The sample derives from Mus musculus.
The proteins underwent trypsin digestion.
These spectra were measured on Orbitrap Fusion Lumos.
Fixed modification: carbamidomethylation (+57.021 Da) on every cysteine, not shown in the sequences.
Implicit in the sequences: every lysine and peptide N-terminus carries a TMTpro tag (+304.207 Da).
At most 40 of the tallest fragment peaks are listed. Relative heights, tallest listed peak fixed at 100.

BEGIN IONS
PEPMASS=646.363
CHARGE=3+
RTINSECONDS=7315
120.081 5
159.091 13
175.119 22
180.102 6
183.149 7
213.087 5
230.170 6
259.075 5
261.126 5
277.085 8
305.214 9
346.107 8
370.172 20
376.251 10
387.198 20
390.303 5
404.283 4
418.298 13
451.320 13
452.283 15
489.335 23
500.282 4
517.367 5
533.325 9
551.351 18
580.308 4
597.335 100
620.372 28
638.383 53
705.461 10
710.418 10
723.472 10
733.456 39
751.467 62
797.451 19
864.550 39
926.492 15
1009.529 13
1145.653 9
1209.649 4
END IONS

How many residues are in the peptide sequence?
14 amino acid residues.

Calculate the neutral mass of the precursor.
1936.067 Da, the result of (m/z minus 1.00728) times 3.

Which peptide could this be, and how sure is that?
FVSILM(ox)ESIPLPDR, 0.99

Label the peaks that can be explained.
ion	m/z
y5	597.335
b4	751.467
b3	638.383
b4-18	733.456
b5	864.550
b3-18	620.372
y1	175.119
y3	387.198
y3-17	370.172
y7	797.451
b2	551.351
b1	452.283
y8	926.492
y9-64	1009.529
a4	723.472
y6	710.418
tag ion	305.214
int(M(ox)E)	277.085
int(M(ox)E-18)	259.075
int(LM(ox))	261.126
int(PD)	213.087
immonium F	120.081
y5-17	580.308
y4	500.282
b8-18	1209.649

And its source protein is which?
Purine nucleoside phosphorylase (Pnp, P23492), residues 274 to 287.

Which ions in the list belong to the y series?
y1, y3, y4, y5, y6, y7 and y8.